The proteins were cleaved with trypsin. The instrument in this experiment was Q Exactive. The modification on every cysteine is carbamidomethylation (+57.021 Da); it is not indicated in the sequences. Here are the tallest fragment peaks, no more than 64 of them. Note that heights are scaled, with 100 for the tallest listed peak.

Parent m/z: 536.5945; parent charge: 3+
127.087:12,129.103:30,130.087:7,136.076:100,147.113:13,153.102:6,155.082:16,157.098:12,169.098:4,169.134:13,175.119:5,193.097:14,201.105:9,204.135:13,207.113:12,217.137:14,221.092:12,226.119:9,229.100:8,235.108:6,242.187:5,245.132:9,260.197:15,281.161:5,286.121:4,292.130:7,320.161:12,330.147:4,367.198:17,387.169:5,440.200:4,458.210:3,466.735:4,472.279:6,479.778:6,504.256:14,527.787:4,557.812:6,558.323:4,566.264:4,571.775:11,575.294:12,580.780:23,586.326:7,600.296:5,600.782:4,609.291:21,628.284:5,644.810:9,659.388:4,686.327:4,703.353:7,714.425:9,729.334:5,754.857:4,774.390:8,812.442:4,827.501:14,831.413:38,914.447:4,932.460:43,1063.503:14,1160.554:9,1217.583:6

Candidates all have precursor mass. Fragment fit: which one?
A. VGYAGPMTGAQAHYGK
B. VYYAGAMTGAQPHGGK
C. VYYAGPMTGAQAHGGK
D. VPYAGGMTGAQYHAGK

Selected: A, VGYAGPMTGAQAHYGK. Matched b and y ions per candidate: 19 for A, 3 for B, 3 for C and 10 for D.

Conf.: 0.99
Interpreted peaks: 147.113 is y1 | 204.135 is y2 | 367.198 is y3 | 504.256 is y4 | 575.294 is y5 | 703.353 is y6 | 774.390 is y7 | 831.413 is y8 | 932.460 is y9 | 466.735 is y9²⁺ | 1063.503 is y10 | 1160.554 is y11 | 580.780 is y11²⁺ | 1217.583 is y12 | 609.291 is y12²⁺ | 644.810 is y13²⁺ | 754.857 is y15²⁺ | 157.098 is b2 | 320.161 is b3 | 130.087 is y1-NH3 | 686.327 is y6-NH3 | 914.447 is y9-H2O | 571.775 is y11-H2O²⁺ | 600.782 is y12-NH3²⁺ | 129.103 is a2 | 127.087 is internal GP-CO | 155.082 is internal GP | 193.097 is internal GY-CO | 201.105 is internal PM-CO | 207.113 is internal YA-CO | 221.092 is internal GY | 226.119 is internal AGP | 229.100 is internal PM | 235.108 is internal YA | 286.121 is internal GPM | 292.130 is internal GYA | 330.147 is internal PMT | 387.169 is internal GPMT | 458.210 is internal PMTGA | 136.076 is imm(Y)